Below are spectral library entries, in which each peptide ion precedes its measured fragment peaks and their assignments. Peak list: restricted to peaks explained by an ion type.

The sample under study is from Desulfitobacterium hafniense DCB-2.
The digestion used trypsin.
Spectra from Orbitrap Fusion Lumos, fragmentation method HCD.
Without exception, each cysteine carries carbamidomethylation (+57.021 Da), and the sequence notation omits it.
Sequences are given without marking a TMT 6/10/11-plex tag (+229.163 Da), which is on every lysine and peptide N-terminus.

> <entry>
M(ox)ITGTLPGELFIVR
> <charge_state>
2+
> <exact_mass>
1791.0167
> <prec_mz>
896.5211
peak_mz intensity Ion
120.081 7 imm. F
175.120 28 y1
230.171 33 cleaved tag
284.125 22 internal PGE
377.208 16 b1
397.210 13 internal LPGE
426.294 11 b2-CH4SO
647.428 15 y5
685.411 17 b5-CH4SO
798.495 30 b6-CH4SO
862.495 13 b6
864.521 100 p-CH4SO 2+
930.546 33 y8
1043.633 19 y9
1081.612 19 b9-CH4SO
1144.675 7 y10
1194.702 11 b10-CH4SO
1201.698 32 y11
1302.746 28 y12
1415.830 26 y13
Est. probability: 99%

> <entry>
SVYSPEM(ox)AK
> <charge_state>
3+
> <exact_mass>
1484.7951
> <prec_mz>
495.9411
peak_mz intensity Ion
136.076 18 imm. Y
157.098 3 internal SP-CO
167.082 4 internal SP-H2O
185.093 3 internal SP
199.108 16 internal PE-CO
227.104 20 internal PE
230.171 100 cleaved tag
289.209 5 a1
317.204 26 b1
374.140 6 internal PEM(ox)
376.278 41 y1
378.728 6 y5-CH4SO 2+
388.278 18 a2
398.262 4 b2-H2O
410.728 4 y5 2+
416.273 59 b2
447.315 62 y2
530.353 43 y3-CH4SO
551.342 14 a3
579.337 67 b3
594.351 19 y3
638.375 20 a4
648.358 37 b4-H2O
659.396 20 y4-CH4SO
666.369 69 b4
705.383 6 y4-H2O
723.394 7 y4
756.449 5 y5-CH4SO
864.470 6 a6
892.466 14 b6
Est. probability: 99%

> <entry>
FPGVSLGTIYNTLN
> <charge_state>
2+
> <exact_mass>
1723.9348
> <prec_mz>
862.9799
peak_mz intensity Ion
133.062 38 y1
136.076 44 imm. Y
230.171 52 cleaved tag
254.151 38 internal PGV
349.245 38 a1
377.241 98 b1
630.385 48 b4
717.416 60 b5
830.500 58 b6
887.522 82 b7
970.558 86 b8-H2O
988.571 100 b8
1101.654 47 b9
Est. probability: 99%

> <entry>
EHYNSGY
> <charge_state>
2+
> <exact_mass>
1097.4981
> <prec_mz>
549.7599
peak_mz intensity Ion
110.072 10 imm. H
136.076 94 imm. Y
145.062 2 internal SG
174.088 3 internal NS-CO
182.082 20 y1
184.072 2 internal NS-H2O
202.083 5 internal NS
230.171 11 cleaved tag
239.104 8 y2
278.115 5 internal YN
326.136 2 y3
331.220 9 a1
359.215 41 b1
378.190 3 b4-H2O 2+
387.195 19 b4 2+
421.706 7 b5-H2O 2+
422.199 2 b5-NH3 2+
430.711 4 b5 2+
450.217 3 b6-H2O 2+
450.710 2 b6-NH3 2+
459.223 1 b6 2+
468.279 24 a2
478.264 2 b2-H2O
496.275 100 b2
631.344 9 a3
659.339 12 b3
745.387 2 a4
773.382 6 b4
842.399 2 b5-H2O
900.411 2 b6-NH3
Est. probability: 98%

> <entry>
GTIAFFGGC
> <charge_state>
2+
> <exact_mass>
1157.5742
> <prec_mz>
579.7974
peak_mz intensity Ion
120.081 92 imm. F
133.044 16 imm. C(cam)
179.049 78 y1
205.097 5 internal FG
230.171 100 cleaved tag
236.071 36 y2
287.193 7 b1
293.093 7 y3
360.246 6 a2
388.242 23 b2
473.331 55 a3
483.316 6 b3-H2O
501.326 50 b3
544.368 9 a4
572.364 69 b4
691.438 21 a5
719.433 31 b5
923.520 5 b7
Est. probability: 99%